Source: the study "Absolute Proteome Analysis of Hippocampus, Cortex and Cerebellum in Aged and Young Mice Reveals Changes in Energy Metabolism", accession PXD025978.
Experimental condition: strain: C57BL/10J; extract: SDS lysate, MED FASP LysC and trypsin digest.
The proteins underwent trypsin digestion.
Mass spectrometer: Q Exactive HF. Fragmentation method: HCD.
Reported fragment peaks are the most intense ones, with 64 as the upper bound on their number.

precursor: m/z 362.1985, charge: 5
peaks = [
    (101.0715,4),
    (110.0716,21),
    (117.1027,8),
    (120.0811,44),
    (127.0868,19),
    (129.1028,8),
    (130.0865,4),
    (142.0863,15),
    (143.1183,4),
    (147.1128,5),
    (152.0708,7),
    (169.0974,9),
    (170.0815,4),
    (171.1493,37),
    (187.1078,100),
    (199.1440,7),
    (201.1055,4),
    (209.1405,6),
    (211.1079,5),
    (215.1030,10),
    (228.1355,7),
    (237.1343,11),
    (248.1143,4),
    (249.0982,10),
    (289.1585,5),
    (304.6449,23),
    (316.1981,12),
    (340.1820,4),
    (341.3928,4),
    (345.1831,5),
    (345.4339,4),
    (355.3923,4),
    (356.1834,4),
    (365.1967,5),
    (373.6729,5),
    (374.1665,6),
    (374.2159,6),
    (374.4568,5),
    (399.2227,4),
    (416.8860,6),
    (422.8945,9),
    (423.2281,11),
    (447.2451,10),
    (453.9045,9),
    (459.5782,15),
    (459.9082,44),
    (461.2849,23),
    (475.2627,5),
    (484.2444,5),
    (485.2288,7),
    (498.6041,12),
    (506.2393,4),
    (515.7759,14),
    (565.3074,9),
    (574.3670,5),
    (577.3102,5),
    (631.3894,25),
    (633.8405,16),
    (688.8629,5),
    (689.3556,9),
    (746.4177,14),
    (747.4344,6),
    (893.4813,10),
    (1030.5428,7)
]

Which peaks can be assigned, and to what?
147.1128 y1 +K; 461.2849 y4 +GRT; 574.3670 y5 +L; 631.3894 y6 +G; 316.1981 y6 2+; 746.4177 y7 +D; 893.4813 y8 +F; 447.2451 y8 2+; 1030.5428 y9 +H; 515.7759 y9 2+; 565.3074 y10 2+ +V; 633.8405 y11 2+ +H; 422.8945 y11 3+; 498.6041 y13 3+ +VQ; 215.1030 b2 +DV; 129.1028 y1-H2O; 130.0865 y1-NH3; 365.1967 y7-NH3 2+; 688.8629 y12-H2O 2+; 689.3556 y12-NH3 2+; 187.1078 a2; 171.1493 int(VV-CO); 199.1440 int(VV); 209.1405 int(HV-CO); 228.1355 int(VQ); 237.1343 int(HV); 101.0715 imm. Q; 110.0716 imm. H; 120.0811 imm. F; 423.2281 y11 3+ isotope

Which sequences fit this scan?
DVVVQHVHFDGLGRTK
Posterior probability: 99%

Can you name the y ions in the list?
y1, y4, y5, y6, y7, y8, y9, y10, y11 and y13.

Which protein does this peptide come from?
Sorting and assembly machinery component 50 homolog (Samm50, Q8BGH2), residues 44 to 59.

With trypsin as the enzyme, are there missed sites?
After R14; 1 in total.

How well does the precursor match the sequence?
Theoretical m/z = 362.1980, thus error = +1.4 ppm.